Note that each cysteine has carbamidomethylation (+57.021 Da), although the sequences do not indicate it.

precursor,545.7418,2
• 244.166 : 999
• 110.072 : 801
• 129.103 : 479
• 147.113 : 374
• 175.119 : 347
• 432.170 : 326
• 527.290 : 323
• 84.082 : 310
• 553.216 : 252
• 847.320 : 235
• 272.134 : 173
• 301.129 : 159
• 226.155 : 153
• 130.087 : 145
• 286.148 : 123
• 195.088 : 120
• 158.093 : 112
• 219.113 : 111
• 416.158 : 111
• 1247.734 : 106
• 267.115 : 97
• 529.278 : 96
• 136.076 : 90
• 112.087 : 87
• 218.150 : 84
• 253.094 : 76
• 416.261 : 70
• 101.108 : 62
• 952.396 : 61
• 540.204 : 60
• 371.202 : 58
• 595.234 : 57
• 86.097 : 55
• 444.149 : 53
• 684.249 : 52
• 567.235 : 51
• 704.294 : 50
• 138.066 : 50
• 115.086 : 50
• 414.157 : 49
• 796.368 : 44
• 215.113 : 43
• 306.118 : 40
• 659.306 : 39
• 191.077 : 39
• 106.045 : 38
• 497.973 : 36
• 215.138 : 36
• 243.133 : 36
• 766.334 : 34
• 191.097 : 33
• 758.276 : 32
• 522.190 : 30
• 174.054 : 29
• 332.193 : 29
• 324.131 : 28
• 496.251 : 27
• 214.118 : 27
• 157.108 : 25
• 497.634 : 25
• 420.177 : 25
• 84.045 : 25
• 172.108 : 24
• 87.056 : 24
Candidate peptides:
  YMHYHDPK, 99%
Calculated mass: 1089.4702 Da; Precursor error: -1.1 ppm; Bond coverage: 5 of 7; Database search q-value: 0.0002; Source protein: Calcineurin-like phosphoesterase (SRIMR7_00745, A0ABY3YSV6); Protein's organism: Streptomyces rimosus; Measured neutral mass: 1089.469 Da; Residues whose order the peaks leave open: Y1-M2, H5-D6
Peak annotations: K-NH3 immonium = 84.08, K immonium = 101.11, H immonium = 110.07, y1-H2O = 129.10, y1-NH3 = 130.09, Y immonium = 136.08, y1 = 147.11, y2-H2O = 226.16, y2 = 244.17, internal-HD = 253.09, a2 = 267.12, internal-HY = 301.13, b3-H2O = 414.16, internal-YHD = 416.16, b3 = 432.17, y4 = 496.25, internal-HYHD = 553.22, a4 = 567.24, b4 = 595.23, y6 = 796.37, b6 = 847.32

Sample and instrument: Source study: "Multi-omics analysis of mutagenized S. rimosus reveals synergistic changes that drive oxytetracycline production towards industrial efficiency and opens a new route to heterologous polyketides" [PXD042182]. The sample material stems from Streptomyces rimosus subsp. rimosus. Protease used: trypsin. Mass spectrometer used: Q Exactive HF. Note that fragments of known charge are reported as if singly charged.